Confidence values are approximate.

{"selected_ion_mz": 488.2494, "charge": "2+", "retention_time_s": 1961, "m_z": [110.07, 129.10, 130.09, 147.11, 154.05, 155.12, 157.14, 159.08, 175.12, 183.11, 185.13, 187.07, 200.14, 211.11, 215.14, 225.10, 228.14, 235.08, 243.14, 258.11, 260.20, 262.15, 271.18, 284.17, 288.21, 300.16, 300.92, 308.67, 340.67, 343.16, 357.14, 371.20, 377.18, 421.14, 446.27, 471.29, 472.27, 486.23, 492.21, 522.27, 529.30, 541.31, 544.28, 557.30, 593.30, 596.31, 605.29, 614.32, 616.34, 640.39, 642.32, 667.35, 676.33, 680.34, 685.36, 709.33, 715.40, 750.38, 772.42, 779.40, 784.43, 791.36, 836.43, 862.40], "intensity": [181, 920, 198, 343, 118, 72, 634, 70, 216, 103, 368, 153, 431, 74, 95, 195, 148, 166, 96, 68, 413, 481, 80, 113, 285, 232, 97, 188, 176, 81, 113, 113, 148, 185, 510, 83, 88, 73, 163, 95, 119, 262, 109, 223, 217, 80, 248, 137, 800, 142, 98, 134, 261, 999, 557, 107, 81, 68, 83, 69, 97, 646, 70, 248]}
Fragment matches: y1 175.12, y2 262.15, y3 377.18, y4 492.21, y5 605.29, y6 676.33, y7 791.36, y8 862.40, b2 185.13, b3 300.16, a2 157.14, internal-ADA 258.11
Peptide: LADALDDSR
Estimated confidence: 99%
Molecular formula: C39H66N12O17
Calculated mass: 974.4669 Da
Intensity explained: 26%
Cleavages seen: 8 of 8
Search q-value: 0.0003
Order not fixed by the main ion series: none

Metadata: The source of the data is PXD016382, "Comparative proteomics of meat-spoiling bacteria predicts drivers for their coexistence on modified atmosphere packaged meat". The sample: material: bacterial cells; medium: meat simulation medium; time: exponential growth phase. The digest was prepared with trypsin. Data were collected with HCD fragmentation on Q Exactive HF-X.